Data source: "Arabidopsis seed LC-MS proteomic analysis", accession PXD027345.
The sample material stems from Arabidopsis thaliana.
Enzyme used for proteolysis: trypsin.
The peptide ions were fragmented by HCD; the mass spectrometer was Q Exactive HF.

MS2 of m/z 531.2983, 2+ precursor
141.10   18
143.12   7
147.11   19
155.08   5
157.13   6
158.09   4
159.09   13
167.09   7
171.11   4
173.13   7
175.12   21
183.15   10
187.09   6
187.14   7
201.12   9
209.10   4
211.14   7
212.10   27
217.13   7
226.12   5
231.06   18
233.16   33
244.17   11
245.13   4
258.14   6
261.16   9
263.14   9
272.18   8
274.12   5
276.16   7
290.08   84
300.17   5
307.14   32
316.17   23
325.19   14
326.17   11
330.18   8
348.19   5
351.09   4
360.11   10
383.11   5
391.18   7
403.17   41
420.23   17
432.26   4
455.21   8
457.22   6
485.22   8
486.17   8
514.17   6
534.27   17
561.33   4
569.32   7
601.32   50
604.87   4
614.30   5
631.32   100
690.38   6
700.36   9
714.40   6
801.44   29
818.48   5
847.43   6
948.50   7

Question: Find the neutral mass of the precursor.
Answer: The m/z less the proton mass (1.00728), all multiplied by 2, is 1060.582 Da.

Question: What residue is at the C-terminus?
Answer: Lysine (K)

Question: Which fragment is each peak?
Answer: 147.11 is y1, 276.16 is y2, 391.18 is y3, 601.32 is y5, 714.40 is y6, 801.44 is y7, 948.50 is y8, 261.16 is b2, 348.19 is b3, 258.14 is y2-H2O, 330.18 is b3-H2O, 233.16 is a2, 326.17 is int. PLD, 455.21 is int. PLDE

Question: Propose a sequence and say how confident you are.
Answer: LFSLPLDEK (0.99)